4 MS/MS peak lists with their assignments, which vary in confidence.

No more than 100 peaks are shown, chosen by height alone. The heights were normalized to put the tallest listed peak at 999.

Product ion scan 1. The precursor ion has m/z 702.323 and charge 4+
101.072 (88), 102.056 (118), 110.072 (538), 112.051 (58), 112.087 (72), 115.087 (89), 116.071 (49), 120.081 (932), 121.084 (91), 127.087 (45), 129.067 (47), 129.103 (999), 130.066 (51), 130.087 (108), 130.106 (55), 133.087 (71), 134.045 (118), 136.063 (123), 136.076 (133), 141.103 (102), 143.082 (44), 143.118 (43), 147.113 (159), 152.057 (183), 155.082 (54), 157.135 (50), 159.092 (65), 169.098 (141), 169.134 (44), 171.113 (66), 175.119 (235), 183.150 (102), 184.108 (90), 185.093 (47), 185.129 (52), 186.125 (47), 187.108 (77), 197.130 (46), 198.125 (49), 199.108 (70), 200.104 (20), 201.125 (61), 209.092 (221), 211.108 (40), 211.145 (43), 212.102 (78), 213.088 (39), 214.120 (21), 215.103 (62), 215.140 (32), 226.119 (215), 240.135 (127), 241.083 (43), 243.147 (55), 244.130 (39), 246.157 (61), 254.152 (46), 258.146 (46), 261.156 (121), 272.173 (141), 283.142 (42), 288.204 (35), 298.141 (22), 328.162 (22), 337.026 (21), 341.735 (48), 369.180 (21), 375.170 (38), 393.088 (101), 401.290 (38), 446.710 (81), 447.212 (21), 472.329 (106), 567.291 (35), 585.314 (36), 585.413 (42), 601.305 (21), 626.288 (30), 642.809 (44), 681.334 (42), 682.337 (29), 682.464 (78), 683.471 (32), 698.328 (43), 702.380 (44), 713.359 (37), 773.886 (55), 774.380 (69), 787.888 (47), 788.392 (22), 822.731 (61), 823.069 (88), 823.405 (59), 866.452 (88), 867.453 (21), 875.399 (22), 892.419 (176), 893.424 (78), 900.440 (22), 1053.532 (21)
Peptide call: NKGS[Phospho]TESLRPKDEPSAHPNYQENK (very weak, 20%); or NKGSTES[Phospho]LRPKDEPSAHPNYQENK (very weak, 15%); or NKGSTESLRPKDEPS[Phospho]AHPNYQENK (very weak, 10%); or NKGST[Phospho]ESLRPKDEPSAHPNYQENK (very weak, 10%)
Peak annotations (top candidate): imm. Q at 101.072; imm. E at 102.056; imm. H at 110.072; imm. R-NH3 at 112.087; y1-H2O at 129.103; y1-NH3 at 130.087; y1-H2O M+1 at 130.106; imm. Y at 136.076; y1 at 147.113; b2-NH3 at 226.119; b2 at 243.147; y2-NH3 at 244.130; y2 at 261.156; a3 at 272.173; b3-NH3 at 283.142; internal-PNY at 375.170; y7 2+ at 446.710; y7 2+ M+1 at 447.212; y11 2+ at 642.809; y5 at 681.334; y5 M+1 at 682.337; y12-H2O 2+ at 698.328; y7-NH3 at 875.399; y7 at 892.419; y7 M+1 at 893.424

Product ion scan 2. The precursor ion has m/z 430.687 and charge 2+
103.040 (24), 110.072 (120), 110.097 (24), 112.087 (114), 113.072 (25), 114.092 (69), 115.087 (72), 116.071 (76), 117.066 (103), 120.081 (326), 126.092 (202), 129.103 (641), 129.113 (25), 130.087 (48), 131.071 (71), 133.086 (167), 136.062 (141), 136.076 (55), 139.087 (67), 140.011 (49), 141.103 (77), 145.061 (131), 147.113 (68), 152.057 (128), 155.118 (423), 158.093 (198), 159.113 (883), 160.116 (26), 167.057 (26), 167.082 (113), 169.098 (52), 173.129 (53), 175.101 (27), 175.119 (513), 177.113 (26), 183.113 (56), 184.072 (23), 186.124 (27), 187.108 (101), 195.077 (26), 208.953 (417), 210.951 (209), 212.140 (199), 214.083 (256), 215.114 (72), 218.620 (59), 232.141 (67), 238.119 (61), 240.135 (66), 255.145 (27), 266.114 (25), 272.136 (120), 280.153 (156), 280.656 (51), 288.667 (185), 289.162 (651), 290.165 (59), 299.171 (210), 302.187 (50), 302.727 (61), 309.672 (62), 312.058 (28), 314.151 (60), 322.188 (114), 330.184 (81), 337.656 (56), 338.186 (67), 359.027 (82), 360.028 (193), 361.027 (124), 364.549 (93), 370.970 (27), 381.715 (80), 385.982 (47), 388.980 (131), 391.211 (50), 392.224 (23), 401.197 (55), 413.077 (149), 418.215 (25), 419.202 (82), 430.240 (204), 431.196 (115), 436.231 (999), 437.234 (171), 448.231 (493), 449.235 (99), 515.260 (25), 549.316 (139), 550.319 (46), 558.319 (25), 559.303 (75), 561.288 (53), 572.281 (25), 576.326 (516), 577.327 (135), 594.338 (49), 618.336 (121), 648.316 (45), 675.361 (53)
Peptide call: SGS[Phospho]LFGGR (very strong, 99%)
Peak annotations: imm. R-NH3 at 112.087; a2 at 117.066; imm. F at 120.081; imm. R at 129.113; b2 at 145.061; y1-NH3 at 158.093; y1 at 175.119; b3-H3PO4 at 214.083; y2-NH3 at 215.114; y4 2+ at 218.620; y2 at 232.141; y3-NH3 at 272.136; y3 at 289.162; y3 M+1 at 290.165; y6-H3PO4 2+ at 309.672; b3 at 312.058; y7-H3PO4 2+ at 338.186; y4-NH3 at 419.202; y4 at 436.231; y4 M+1 at 437.234; y5 at 549.316; y5 M+1 at 550.319; y6-H3PO4 at 618.336; y7-H3PO4 at 675.361

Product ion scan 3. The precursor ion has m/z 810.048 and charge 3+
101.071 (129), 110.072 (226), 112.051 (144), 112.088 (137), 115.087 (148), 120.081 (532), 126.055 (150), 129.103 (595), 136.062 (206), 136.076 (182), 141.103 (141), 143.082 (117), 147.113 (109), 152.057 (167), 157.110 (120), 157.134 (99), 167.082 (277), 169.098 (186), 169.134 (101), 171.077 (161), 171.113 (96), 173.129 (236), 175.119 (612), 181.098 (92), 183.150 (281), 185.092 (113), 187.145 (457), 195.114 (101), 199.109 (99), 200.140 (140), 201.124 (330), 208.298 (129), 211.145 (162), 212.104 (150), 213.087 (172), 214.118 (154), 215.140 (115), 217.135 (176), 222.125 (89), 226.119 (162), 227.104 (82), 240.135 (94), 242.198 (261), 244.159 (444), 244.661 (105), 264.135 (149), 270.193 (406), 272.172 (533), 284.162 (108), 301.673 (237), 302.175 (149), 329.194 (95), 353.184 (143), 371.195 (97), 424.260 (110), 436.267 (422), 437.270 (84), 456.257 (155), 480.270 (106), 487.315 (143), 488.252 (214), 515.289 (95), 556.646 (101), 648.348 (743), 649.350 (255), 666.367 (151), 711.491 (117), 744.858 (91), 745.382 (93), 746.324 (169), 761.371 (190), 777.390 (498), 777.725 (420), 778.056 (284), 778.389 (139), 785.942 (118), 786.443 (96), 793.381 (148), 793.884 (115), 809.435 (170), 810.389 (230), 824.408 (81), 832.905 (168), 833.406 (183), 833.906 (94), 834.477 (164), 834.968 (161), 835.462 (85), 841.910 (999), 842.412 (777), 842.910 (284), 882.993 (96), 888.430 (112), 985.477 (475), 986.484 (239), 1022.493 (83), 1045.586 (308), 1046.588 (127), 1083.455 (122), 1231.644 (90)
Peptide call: RIPS[Phospho]PDPPPATASAGESDDGVRR (strong, 90%)
Peak annotations: imm. R-NH3 at 112.088; y1-H2O at 157.110; y1 at 175.119; a2 at 242.198; y4 2+ at 244.159; y4 2+ M+1 at 244.661; b2 at 270.193; y5 2+ at 301.673; y5 2+ M+1 at 302.175; b4-H3PO4 at 436.267; b4-H3PO4 M+1 at 437.270; y4 at 487.315; b6-H3PO4 at 648.348; b6-H3PO4 M+1 at 649.350; y15 2+ at 744.858; b6 at 746.324; precursor-H3PO4 3+ at 777.390; precursor-H3PO4 3+ M+1 at 777.725; precursor-H3PO4 3+ M+2 at 778.056; precursor-H3PO4 3+ M+3 at 778.389; y16 2+ at 793.381; y16 2+ M+1 at 793.884; y17-H2O 2+ at 832.905; y17-H2O 2+ M+1 at 833.406; y17-H2O 2+ M+2 at 833.906; y17 2+ at 841.910; y17 2+ M+1 at 842.412; y17 2+ M+2 at 842.910

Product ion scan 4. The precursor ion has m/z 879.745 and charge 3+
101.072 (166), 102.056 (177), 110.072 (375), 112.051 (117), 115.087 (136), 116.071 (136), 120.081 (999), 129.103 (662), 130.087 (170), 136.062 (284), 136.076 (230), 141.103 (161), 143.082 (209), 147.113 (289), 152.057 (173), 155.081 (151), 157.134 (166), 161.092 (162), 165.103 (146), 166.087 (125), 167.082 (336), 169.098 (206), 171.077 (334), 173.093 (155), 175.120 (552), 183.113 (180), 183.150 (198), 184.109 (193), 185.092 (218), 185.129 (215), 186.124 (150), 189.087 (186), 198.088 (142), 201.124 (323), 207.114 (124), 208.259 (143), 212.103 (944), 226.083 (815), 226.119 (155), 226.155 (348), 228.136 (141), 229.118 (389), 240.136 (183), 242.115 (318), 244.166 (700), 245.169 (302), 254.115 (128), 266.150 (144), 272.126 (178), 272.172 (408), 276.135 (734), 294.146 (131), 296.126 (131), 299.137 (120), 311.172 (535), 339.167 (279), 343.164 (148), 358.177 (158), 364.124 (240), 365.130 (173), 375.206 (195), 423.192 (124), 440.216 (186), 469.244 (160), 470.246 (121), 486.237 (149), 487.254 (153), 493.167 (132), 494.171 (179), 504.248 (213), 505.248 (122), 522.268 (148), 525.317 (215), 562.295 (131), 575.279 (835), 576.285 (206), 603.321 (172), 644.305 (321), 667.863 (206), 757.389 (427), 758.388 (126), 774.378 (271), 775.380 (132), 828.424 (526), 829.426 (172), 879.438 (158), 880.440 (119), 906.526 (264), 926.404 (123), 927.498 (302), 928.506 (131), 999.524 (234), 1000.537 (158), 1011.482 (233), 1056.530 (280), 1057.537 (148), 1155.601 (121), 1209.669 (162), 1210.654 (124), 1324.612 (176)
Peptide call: EVFQVQSGSPNPNVEVAIS[Phospho]PSSER (strong, 90%)
Peak annotations: imm. Q at 101.072; a1 at 102.056; imm. F at 120.081; y1 at 175.120; a2 at 201.124; b2 at 229.118; internal-GSP at 242.115; internal-PSS-H2O at 254.115; internal-PSS at 272.126; internal-SPN at 299.137; internal-PNV at 311.172; internal-NVE at 343.164; b3-H2O at 358.177; internal-VFQ at 375.206; internal-PNVE at 440.216; b4-H2O at 486.237; b4 at 504.248; b4 M+1 at 505.248; internal-PNPNV at 522.268; y5 at 575.279; y5 M+1 at 576.285; b5 at 603.321; y6-H3PO4 at 644.305; y7-H3PO4 at 757.389; y7-H3PO4 M+1 at 758.388; y8-H3PO4 at 828.424; y8-H3PO4 M+1 at 829.426; y8 at 926.404; y9-H3PO4 at 927.498; y9-H3PO4 M+1 at 928.506; y10-H3PO4 at 1056.530; y10-H3PO4 M+1 at 1057.537; y11-H3PO4 at 1155.601

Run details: Taxonomy: Neurospora crassa. Protein digestion was performed with trypsin. Instrument = Q Exactive.